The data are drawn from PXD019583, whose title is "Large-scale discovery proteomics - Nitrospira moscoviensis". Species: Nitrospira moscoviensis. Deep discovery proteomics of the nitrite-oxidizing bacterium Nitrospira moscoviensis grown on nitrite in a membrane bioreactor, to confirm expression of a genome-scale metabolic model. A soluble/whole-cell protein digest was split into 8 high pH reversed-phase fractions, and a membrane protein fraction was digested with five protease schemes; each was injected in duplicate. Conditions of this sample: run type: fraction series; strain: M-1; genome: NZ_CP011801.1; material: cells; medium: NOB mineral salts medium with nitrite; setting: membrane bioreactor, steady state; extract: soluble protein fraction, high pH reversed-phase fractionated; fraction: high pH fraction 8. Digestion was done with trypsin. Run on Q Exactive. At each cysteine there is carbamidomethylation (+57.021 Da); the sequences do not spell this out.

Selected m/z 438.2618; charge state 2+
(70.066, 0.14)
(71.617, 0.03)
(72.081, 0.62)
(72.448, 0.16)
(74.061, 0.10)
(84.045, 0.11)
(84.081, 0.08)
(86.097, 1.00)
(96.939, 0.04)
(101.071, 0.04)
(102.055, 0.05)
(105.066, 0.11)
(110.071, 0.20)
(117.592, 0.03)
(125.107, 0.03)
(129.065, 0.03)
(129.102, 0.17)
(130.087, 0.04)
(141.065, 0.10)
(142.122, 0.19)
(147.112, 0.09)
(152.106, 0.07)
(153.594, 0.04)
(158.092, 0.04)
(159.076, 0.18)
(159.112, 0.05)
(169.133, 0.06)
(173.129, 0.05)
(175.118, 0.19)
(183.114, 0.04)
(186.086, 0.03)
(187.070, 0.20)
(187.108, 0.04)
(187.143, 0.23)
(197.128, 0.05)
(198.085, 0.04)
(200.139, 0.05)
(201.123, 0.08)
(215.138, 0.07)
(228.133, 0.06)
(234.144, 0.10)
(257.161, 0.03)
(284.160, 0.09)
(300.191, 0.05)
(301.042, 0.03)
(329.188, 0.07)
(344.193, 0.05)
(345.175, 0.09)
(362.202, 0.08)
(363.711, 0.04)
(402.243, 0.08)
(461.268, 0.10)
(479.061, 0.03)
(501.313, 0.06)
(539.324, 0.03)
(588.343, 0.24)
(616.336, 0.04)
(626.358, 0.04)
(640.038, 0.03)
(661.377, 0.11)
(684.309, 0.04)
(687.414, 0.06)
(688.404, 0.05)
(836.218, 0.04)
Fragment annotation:
ion	m/z
immonium V	72.081
immonium T	74.061
immonium Q-NH3	84.045
immonium K-NH3	84.081
immonium L/I	86.097
immonium Q	101.071
y1-H2O	129.102
y1-NH3	130.087
y1	147.112
int(SL-CO)	173.129
int(SL-H2O)	183.114
a2	187.143
b2-H2O	197.128
int(VQ-CO)	200.139
int(SL)	201.123
b2	215.138
int(VQ)	228.133
y2	234.144
b3-H2O	284.160
int(SLV)	300.191
y3-H2O	344.193
y3-NH3	345.175
y3	362.202
y4	461.268
y6	661.377
Leading candidate: LTSLVQSK - secure, 99%
Mods: none | Theoretical neutral mass: 874.5124 Da | Precursor error: -3.8 ppm | Share of listed intensity explained: 55% | Cleavages seen: 5 of 7 | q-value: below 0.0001 | Species: Nitrospira moscoviensis | Measured neutral mass: 874.509 Da | Residues whose order the peaks leave open: L1-T2, S3-L4
Probably co-isolated: GEVSVQVR, charge 2, m/z 437.24; its peaks: y1 175.118, b2 187.070, y3 402.243, y4 501.313, y5 588.343, y6 687.414